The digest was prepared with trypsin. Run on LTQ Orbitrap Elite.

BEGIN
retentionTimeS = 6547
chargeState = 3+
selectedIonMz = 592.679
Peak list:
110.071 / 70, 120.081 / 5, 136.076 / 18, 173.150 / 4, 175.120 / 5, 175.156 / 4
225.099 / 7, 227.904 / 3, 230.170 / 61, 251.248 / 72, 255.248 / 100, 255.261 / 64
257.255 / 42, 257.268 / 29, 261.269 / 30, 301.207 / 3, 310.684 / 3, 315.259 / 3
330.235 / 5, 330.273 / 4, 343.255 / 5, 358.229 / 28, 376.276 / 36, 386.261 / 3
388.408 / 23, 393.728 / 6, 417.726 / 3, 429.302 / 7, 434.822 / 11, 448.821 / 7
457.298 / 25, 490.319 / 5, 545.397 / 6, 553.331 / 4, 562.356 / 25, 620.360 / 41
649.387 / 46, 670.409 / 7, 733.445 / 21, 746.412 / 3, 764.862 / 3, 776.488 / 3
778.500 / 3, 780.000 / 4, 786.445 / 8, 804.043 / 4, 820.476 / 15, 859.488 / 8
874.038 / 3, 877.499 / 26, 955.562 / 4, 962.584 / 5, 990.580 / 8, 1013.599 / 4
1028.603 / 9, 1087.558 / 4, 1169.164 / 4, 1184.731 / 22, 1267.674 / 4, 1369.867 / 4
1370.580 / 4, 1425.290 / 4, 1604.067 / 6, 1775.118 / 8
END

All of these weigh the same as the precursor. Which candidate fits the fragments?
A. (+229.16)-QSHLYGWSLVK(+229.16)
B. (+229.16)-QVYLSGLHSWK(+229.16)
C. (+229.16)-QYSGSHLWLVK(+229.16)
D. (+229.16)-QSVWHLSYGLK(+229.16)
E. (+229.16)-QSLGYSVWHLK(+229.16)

B, that is, (+229.16)-QVYLSGLHSWK(+229.16). Per candidate, the matched b and y ions number 2 for A, 12 for B, 2 for C, 2 for D and 2 for E.

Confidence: 0.99
Matched peaks: {"y(1)": 376.276, "y(2)": 562.356, "y(3)": 649.387, "y(4)": 786.445, "y(4)²⁺": 393.728, "b(1)": 358.229, "b(2)": 457.298, "b(3)": 620.360, "b(4)": 733.445, "b(5)": 820.476, "b(6)": 877.499, "b(7)": 990.580, "b(6)-H2O": 859.488, "a(1)": 330.235, "a(2)": 429.302, "a(7)": 962.584, "H immonium": 110.071, "Y immonium": 136.076, "intact tag": 230.170}